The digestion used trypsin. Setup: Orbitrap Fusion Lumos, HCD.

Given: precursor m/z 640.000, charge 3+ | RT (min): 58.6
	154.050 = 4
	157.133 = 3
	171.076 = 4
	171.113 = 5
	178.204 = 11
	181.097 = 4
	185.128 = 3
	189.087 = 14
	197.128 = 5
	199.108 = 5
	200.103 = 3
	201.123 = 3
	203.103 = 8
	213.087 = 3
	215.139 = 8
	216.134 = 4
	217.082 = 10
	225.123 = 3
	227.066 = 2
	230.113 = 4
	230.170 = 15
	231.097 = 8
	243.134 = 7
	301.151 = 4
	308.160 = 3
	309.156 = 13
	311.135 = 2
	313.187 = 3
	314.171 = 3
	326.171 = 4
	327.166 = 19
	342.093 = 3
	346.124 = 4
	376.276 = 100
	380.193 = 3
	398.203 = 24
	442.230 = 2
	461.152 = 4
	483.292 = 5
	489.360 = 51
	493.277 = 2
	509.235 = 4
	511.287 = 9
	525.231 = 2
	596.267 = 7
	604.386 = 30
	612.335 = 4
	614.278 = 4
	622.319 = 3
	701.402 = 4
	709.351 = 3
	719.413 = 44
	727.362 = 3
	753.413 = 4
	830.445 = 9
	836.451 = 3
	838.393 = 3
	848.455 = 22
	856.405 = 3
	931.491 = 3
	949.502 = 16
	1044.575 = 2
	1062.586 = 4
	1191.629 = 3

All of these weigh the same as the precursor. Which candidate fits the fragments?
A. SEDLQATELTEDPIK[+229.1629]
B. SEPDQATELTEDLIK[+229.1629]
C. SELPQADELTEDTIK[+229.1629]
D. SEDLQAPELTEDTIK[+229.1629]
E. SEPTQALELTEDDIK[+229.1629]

The answer is E. b and y ions matched in the spectrum: 3 for A, 3 for B, 3 for C, 3 for D and 12 for E.

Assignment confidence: 99%
Peak labels: y1 +K[+229.1629] (376.276), y2 +I (489.360), y3 +D (604.386), y4 +D (719.413), y5 +E (848.455), y6 +T (949.502), y7 +L (1062.586), y8 +E (1191.629), b2 +SE (217.082), b6 (614.278), b7 +L (727.362), b8 +E (856.405), y4-H2O (701.402), y5-H2O (830.445), y6-H2O (931.491), y7-H2O (1044.575), b5-H2O (525.231), b6-H2O (596.267), b7-H2O (709.351), b8-H2O (838.393), a2 (189.087), internal AL-CO (157.133), internal PT-CO (171.113), internal PT-H2O (181.097), internal AL (185.128), internal LT-H2O (197.128), internal PT (199.108), internal QA (200.103), internal TE-CO (203.103), internal TE-H2O (213.087), internal LT (215.139), internal LE-H2O (225.123), internal TQ (230.113), internal TE (231.097), internal LE (243.134), internal TQA (301.151), internal PTQ-H2O (309.156), internal QAL (313.187), internal ALE (314.171), internal PTQ (327.166), internal TED (346.124), internal PTQA (398.203), internal QALE (442.230), internal TEDD (461.152), internal PTQAL (511.287), tag ion (230.170)